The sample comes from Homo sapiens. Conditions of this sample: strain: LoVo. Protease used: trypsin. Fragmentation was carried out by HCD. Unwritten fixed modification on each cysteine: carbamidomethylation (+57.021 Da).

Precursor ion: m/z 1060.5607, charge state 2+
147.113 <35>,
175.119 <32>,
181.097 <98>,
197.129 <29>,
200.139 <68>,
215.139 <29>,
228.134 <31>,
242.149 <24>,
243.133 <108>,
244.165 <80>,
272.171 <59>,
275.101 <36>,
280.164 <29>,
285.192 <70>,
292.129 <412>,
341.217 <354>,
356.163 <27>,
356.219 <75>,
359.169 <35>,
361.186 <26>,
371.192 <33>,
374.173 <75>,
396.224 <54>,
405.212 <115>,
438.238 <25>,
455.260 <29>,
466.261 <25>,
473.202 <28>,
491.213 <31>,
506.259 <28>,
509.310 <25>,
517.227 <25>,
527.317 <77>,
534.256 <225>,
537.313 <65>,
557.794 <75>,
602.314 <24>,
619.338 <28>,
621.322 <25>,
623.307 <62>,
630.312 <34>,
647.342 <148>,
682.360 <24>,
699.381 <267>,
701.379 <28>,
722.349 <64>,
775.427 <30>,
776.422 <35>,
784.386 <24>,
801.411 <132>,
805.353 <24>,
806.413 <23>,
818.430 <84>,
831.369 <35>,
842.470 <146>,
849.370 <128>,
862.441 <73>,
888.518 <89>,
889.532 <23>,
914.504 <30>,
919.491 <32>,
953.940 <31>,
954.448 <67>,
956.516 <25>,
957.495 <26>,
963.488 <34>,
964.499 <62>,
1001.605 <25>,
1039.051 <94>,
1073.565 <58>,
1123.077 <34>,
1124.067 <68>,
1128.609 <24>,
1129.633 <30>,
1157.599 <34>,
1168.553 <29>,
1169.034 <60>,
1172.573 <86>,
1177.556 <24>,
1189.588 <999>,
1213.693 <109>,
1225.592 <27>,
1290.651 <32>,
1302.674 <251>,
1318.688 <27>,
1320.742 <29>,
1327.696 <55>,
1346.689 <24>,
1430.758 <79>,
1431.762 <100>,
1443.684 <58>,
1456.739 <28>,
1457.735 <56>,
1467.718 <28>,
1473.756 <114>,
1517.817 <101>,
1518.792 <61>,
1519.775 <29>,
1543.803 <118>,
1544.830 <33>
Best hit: YQLEIK(carb)IPETYPFNPPK (prob. 99%)
Modified residues: carbamylation on K6
Molecular formula: C101H150N22O28
Bonds covered: 14 of 16
From protein: Ubiquitin-conjugating enzyme E2 K (UBE2K, P61086)
Location: 56-72
Protein's organism: Homo sapiens
Observed mass: 2119.107 Da
Order taken from the database: Y1-Q2, P8-E9
Peak identities:
y1: 147.113
int(LE-CO): 215.139
int(QL): 242.149
int(LE): 243.133
y2: 244.165
b2-NH3: 275.101
int(IK(carb)): 285.192
b2: 292.129
y3: 341.217
int(LEI): 356.219
int(PFN): 359.169
int(QLE): 371.192
b3: 405.212
y4-NH3: 438.238
y4: 455.260
int(PETY): 491.213
a4: 506.259
b4-NH3: 517.227
int(LEIK(carb)): 527.317
b4: 534.256
b10-NH3++: 621.322
b5-NH3: 630.312
b5: 647.342
y6-NH3: 682.360
y6: 699.381
b6-NH3: 801.411
b6: 818.430
y7: 862.441
b7-NH3: 914.504
y8: 963.488
b9: 1157.599
y10-NH3: 1172.573
y10: 1189.588
y11: 1302.674
y12-NH3: 1456.739
y12: 1473.756
b12: 1518.792